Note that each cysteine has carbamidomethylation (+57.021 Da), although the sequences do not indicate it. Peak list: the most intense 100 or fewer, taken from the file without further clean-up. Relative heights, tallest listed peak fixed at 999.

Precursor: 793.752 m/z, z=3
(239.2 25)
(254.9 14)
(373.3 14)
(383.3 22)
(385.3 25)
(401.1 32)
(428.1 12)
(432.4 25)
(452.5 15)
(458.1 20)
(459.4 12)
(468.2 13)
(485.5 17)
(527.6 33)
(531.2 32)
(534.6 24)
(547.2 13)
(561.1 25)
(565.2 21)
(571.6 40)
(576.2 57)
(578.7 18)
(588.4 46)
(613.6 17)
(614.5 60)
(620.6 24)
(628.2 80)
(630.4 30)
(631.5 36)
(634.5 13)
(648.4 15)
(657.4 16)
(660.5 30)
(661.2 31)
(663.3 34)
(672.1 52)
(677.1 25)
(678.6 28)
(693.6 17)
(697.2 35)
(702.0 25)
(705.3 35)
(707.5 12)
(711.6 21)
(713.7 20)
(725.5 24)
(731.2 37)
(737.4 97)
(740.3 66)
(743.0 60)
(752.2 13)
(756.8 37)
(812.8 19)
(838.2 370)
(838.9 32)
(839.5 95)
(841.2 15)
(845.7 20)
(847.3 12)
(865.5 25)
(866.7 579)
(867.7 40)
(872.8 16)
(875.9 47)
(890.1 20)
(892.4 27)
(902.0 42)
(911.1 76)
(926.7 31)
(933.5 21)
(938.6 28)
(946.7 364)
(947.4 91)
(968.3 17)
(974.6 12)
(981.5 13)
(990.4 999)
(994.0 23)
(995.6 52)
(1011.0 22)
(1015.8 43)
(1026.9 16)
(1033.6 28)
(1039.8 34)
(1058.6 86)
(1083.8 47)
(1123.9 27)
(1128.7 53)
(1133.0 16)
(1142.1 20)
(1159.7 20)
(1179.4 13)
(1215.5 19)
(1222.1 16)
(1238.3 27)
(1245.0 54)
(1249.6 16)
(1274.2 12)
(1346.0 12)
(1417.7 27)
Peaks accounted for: 401.1 b4, 628.2 y11(2+), 705.3 b7, 838.2 y15(2+), 866.7 y16(2+), 946.7 y17(2+), 990.4 y18(2+), 1039.8 y19(2+)
Sequence: MGLVSCGPPPELPLAEVFGRPR
Certainty: strong
Could also be: -
Mods: only the fixed ones
Chemical formula: C106H171N29O29S2
Theoretical neutral mass: 2378.2239 Da
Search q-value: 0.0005
Source protein: Brevican core protein (BCAN, Q28062)
Measured neutral mass: 2378.234 Da
Order taken from the database: M1-L3, P8-E11, L12-R22

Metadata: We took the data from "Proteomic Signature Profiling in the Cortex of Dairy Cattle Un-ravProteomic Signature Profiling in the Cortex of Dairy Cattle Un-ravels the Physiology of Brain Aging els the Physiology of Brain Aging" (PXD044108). The sample under study is from Bos taurus. Recorded for this sample: material: brain cortex; health: healthy; treatment: adult (7-12 years). Proteolysis was carried out with trypsin. For these measurements the instrument was LTQ Orbitrap and fragmentation was done by CID. The fragment scans are low resolution (about ±0.5 m/z).